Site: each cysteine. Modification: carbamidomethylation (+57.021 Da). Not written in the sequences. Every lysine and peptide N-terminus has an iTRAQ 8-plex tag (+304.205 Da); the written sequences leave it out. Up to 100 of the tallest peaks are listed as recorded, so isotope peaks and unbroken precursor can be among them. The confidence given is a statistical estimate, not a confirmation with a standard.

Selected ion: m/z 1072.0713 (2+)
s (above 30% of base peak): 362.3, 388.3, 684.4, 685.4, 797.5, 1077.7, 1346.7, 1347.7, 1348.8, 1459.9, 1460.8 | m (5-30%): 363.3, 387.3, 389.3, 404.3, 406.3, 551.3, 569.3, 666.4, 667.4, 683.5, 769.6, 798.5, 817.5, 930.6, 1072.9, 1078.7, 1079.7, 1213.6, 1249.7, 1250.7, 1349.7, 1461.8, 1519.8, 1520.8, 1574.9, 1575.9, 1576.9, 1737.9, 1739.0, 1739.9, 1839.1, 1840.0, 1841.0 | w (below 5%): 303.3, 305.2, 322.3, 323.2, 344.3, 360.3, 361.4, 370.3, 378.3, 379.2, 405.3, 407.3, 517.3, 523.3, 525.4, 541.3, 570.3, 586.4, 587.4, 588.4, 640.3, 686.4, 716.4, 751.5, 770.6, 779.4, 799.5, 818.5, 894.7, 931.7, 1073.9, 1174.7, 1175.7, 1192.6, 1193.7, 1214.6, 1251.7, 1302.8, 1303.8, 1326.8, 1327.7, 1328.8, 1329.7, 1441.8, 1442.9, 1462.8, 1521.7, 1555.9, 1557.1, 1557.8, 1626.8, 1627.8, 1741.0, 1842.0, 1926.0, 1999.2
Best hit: TYDLPGDFLTQALTQR
P(correct): 99%
Precursor error: +0.8 ppm
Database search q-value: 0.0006
Source protein: E3 UFM1-protein ligase 1 (Ufl1, B2GV24)
Observed mass: 2142.128 Da
Assignments: 303.3 y2 | 404.3 y3 | 517.3 y4 | 588.4 y5 | 716.4 y6 | 817.5 y7 | 930.6 y8 | 1077.7 y9 | 1192.6 y10 | 1249.7 y11 | 1346.7 y12 | 1459.9 y13 | 1574.9 y14 | 1737.9 y15 | 406.3 b1 | 569.3 b2 | 684.4 b3 | 797.5 b4 | 1213.6 b8 | 1326.8 b9 | 1555.9 b11 | 1626.8 b12 | 1739.9 b13 | 1841.0 b14 | 387.3 y3-NH3 | 1174.7 y10-H2O | 1328.8 y12-H2O | 1329.7 y12-NH3 | 1441.8 y13-H2O | 1557.8 y14-NH3 | 666.4 b3-H2O | 779.4 b4-H2O | 378.3 a1 | 769.6 a4 | 407.3 b1 isotope | 685.4 b3 isotope | 798.5 b4 isotope | 818.5 y7 isotope | 931.7 y8 isotope | 1078.7 y9 isotope | 1214.6 b8 isotope | 1250.7 y11 isotope | 1327.7 b9 isotope | 1347.7 y12 isotope | 1460.8 y13 isotope | 1557.1 b11 isotope | 1575.9 y14 isotope | 1627.8 b12 isotope | 1741.0 b13 isotope | 1842.0 b14 isotope

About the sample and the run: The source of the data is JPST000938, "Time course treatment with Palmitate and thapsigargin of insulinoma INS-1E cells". Sample organism: Rattus rattus. Sample conditions: material: INS-1E insulinoma cells; strain: INS-1E. The peptides result from digestion with trypsin. Acquisition: CID on LTQ Orbitrap Velos. The fragment scans are low resolution (about ±0.5 m/z).